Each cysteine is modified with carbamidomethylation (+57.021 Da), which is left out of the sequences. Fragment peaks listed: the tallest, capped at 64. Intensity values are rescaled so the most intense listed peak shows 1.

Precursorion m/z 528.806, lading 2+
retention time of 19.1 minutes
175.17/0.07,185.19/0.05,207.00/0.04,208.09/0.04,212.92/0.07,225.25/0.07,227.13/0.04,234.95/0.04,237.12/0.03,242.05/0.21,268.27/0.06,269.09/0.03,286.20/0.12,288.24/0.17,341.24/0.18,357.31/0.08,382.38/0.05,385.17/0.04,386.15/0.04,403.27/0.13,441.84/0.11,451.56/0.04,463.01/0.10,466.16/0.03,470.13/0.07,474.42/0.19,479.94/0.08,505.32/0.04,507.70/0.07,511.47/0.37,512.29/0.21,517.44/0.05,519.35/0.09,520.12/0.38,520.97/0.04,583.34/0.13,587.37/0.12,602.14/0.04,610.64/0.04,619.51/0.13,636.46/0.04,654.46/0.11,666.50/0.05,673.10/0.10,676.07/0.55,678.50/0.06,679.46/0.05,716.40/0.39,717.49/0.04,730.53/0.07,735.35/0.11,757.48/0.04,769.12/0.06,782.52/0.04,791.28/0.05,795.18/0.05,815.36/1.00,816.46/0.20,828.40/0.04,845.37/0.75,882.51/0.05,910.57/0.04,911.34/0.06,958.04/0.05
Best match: LQVELAQQK (confidence 0.99)
Chemical formula: C46H81N13O15
Monoisotopic mass: 1055.5975 Da
Matched intensity: 43%
Bonds covered: 7 of 8
From protein: GTPase HflX (hflX, A0ABY6HE56)
Location: 302-310
Organism: Acetobacterium wieringae
Residues the ladder does not order: L1-Q2
Ion assignments:
175.17/0.07 "?",185.19/0.05 "?",207.00/0.04 "?",208.09/0.04 "?",212.92/0.07 "?",225.25/0.07 "b2-NH3",227.13/0.04 "?",234.95/0.04 "?",237.12/0.03 "?",242.05/0.21 "b2",268.27/0.06 "?",269.09/0.03 "?",286.20/0.12 "?",288.24/0.17 "?",341.24/0.18 "b3",357.31/0.08 "?",382.38/0.05 "?",385.17/0.04 "y3-H2O",386.15/0.04 "?",403.27/0.13 "y3",441.84/0.11 "?",451.56/0.04 "?",463.01/0.10 "?",466.16/0.03 "?",470.13/0.07 "?",474.42/0.19 "y4",479.94/0.08 "?",505.32/0.04 "?",507.70/0.07 "?",511.47/0.37 "?",512.29/0.21 "?",517.44/0.05 "?",519.35/0.09 "?",520.12/0.38 "precursor-H2O 2+",520.97/0.04 "?",583.34/0.13 "b5",587.37/0.12 "y5",602.14/0.04 "?",610.64/0.04 "?",619.51/0.13 "?",636.46/0.04 "b6-H2O",654.46/0.11 "b6",666.50/0.05 "?",673.10/0.10 "?",676.07/0.55 "?",678.50/0.06 "?",679.46/0.05 "?",716.40/0.39 "y6",717.49/0.04 "y6 isotope",730.53/0.07 "?",735.35/0.11 "?",757.48/0.04 "?",769.12/0.06 "?",782.52/0.04 "b7",791.28/0.05 "?",795.18/0.05 "?",815.36/1.00 "y7",816.46/0.20 "y7 isotope",828.40/0.04 "?",845.37/0.75 "?",882.51/0.05 "a8",910.57/0.04 "b8",911.34/0.06 "?",958.04/0.05 "?"

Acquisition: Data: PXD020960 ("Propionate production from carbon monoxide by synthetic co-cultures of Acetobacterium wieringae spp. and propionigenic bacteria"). Species listed for the study: Acetobacterium wieringae and Anaerotignum neopropionicum DSM 3847. Sample details: strain: Acetobacterium wieringae strain JM + Anaerotignum neopropionicum DSM 3847; material: cell pellet; treatment: carbon monoxide with 20 mM acetate; medium: basal medium with 1 mM formate, 0.1 g/L yeast extract, 20 mM acetate, CO/N2/CO2 (50:30:20) headspace; time: day 4; extract: SDS lysate, in-gel trypsin digest; fraction: gel slice 1. Protein cleavage by trypsin. Fragmentation was carried out by CID, with LTQ Orbitrap as the instrument. MS2 resolution: low (0.5 m/z tolerance).